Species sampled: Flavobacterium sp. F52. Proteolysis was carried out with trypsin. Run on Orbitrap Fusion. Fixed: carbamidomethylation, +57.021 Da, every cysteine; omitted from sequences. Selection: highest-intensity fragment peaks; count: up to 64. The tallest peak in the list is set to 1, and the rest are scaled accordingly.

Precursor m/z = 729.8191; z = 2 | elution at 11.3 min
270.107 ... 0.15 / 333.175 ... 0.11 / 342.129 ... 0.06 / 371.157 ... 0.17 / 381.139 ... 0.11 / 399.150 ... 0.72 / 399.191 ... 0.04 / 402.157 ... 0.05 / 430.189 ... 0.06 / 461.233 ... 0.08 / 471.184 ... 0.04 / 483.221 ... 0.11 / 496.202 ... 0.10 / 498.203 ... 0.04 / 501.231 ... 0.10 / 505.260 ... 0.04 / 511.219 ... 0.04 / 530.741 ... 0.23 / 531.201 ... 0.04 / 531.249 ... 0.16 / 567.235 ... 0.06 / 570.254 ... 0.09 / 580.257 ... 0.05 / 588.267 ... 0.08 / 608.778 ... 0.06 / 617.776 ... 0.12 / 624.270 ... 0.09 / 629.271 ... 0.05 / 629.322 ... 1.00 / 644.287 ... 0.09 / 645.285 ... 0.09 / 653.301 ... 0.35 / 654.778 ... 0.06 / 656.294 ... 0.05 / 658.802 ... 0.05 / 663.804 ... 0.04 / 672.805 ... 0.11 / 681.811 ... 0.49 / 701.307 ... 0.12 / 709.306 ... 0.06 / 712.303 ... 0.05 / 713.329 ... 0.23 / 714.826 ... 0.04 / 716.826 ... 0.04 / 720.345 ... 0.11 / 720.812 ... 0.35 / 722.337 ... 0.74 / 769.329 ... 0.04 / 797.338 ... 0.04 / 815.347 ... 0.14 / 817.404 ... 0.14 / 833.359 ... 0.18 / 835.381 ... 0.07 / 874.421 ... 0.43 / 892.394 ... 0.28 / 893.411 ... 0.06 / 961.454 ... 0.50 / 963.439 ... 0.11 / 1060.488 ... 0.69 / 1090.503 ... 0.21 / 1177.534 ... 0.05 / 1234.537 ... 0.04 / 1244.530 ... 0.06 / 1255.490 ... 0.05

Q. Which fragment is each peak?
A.
m/z 399.150: b4
m/z 1060.488: y11
m/z 720.812: precursor-H2O++
m/z 892.394: y9
m/z 530.741: y11++
m/z 371.157: a4
m/z 270.107: b3
m/z 701.307: y14++
m/z 720.345: y7
m/z 381.139: b4-H2O
m/z 333.175: y3
m/z 963.439: y10
m/z 496.202: b5
m/z 624.270: b7
m/z 835.381: y8
m/z 342.129: internal-PDE
m/z 567.235: b6
m/z 1255.490: b13
m/z 505.260: y5

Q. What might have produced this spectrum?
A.
#1 GPDEPAGDNTTAEGK (high, 99%)

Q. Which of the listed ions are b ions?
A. b3, b4, b5, b6, b7 and b13.

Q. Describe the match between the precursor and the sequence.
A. Against the calculated m/z of 729.8208, the error is -2.3 ppm.

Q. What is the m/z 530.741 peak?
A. The ion y11++ gives the peak at m/z 530.741; it corresponds to the last 11 residues (PAGDNTTAEGK), charge 2+.

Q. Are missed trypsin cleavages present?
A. Missed cleavages: none.